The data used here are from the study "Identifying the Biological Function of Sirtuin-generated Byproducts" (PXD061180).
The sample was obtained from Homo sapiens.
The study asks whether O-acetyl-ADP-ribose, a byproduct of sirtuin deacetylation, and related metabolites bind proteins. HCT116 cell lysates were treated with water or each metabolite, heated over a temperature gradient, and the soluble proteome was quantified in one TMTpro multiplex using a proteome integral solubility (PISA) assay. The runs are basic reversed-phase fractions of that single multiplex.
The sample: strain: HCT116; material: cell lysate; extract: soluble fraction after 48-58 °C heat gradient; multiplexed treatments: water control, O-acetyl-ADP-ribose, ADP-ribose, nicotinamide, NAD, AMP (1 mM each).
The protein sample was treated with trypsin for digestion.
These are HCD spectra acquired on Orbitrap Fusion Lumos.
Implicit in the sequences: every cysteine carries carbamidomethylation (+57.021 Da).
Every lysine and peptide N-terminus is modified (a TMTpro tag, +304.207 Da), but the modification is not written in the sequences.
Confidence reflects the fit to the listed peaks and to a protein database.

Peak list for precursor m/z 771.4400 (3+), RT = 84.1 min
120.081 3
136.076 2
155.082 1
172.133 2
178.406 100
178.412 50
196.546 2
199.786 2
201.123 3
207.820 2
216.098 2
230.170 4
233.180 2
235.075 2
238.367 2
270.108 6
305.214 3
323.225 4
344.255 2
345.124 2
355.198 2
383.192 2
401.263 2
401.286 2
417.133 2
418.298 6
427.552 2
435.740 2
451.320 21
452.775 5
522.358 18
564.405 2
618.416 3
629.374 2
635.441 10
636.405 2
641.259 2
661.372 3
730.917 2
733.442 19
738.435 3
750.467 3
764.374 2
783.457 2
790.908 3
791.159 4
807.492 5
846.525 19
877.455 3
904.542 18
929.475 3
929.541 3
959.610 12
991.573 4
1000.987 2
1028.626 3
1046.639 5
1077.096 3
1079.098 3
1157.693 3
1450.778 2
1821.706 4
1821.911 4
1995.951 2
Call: LSLDLLSQM[Oxidation]SPGDLAK
Posterior probability: 0.99
Modified residues: oxidation on M9; Formula: C89[13C]14H176N20[15N]4O32S; Theoretical neutral mass: 2311.2954 Da; Precursor error: +1.2 ppm; Matched intensity: 39%; Backbone bonds with an ion: 13 of 15; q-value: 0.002; Protein match: E3 ubiquitin-protein ligase LRSAM1 (LRSAM1, Q6UWE0); Position in protein: 595-610; Measured neutral mass: 2311.298 Da
Assignments: 451.320 -> y1, 733.442 -> b4, 846.525 -> b5, 522.358 -> y2, 904.542 -> y6, 959.610 -> b6, 635.441 -> y3, 418.298 -> b1, 270.108 -> internal-PGD, 452.775 -> y6++, 807.492 -> y5, 1046.639 -> b7, 991.573 -> y7, 305.214 -> tag ion, 750.467 -> y4, 1028.626 -> b7-H2O, 618.416 -> b3, 383.192 -> internal-PGDL